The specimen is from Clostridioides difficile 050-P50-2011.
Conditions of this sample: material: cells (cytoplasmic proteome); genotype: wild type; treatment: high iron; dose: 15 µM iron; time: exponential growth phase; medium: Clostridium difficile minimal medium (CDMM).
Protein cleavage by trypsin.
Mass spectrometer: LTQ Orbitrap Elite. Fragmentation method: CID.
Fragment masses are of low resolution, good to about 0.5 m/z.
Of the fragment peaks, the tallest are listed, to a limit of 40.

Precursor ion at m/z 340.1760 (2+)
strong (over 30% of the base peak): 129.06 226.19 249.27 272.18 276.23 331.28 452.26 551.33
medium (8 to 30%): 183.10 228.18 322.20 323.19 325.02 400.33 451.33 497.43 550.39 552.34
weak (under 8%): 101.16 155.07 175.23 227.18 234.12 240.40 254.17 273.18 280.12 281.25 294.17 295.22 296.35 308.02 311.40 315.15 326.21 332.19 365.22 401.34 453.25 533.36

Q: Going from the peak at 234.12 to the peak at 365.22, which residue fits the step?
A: Peak-to-peak difference 131.10; matches methionine (M), residue mass 131.04.

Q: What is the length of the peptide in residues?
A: Its length is 7 residues.

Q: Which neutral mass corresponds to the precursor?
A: Subtract 1.00728 from the m/z and multiply the result by 2: 678.337 Da.

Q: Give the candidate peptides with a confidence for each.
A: GAVSMSK, 0.99

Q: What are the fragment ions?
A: y5 = 551.33; precursor-H2O++ = 331.28; y4 = 452.26; b2 = 129.06; y5++ = 276.23; b3 = 228.18; y5 iso1 = 552.34; y4 iso1 = 453.25; y3 = 365.22; b4 = 315.15; a2 = 101.16; y2 = 234.12

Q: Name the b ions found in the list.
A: b2, b3 and b4.

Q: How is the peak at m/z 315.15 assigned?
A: Identity of m/z 315.15: b4 - the first 4 residues (GAVS), charge 1+.

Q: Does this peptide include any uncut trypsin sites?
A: None present.

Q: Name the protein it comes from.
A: Magnesium-transporting ATPase, P-type 1 (mgtA_1, A0AAX3GZ15), residues 338 to 344; it is shared, with other genes numbering 2.